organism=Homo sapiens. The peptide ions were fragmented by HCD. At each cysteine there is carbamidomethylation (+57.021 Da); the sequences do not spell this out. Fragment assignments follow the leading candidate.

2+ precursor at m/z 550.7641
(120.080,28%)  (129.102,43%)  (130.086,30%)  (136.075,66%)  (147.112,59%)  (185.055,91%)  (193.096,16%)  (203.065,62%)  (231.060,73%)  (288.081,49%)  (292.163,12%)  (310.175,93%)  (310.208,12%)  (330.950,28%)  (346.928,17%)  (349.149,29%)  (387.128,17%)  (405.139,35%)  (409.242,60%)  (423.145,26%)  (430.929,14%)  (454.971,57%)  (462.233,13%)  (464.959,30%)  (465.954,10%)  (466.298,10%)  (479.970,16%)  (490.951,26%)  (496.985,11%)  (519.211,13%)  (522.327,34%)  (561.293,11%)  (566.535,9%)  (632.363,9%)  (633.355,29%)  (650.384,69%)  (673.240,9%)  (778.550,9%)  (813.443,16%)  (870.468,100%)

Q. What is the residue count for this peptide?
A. A total of 9 residues.

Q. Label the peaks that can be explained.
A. {"y1 +K": 147.112, "y2 +Y": 310.175, "y3 +V": 409.242, "y4 +I": 522.327, "y5 +Q": 650.384, "y6 +Y": 813.443, "y7 +G": 870.468, "b2 +DD": 231.060, "b3 +G": 288.081, "y1-H2O": 129.102, "y1-NH3": 130.086, "y2-H2O": 292.163, "y5-NH3": 633.355, "a2": 203.065, "int. GYQ": 349.149, "int. GYQI": 462.233, "imm(Y)": 136.075}

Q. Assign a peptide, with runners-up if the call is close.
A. DDGYQIVYK (very strong, 99%)

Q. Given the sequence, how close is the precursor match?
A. Against the calculated m/z of 550.7666, the error is -4.5 ppm.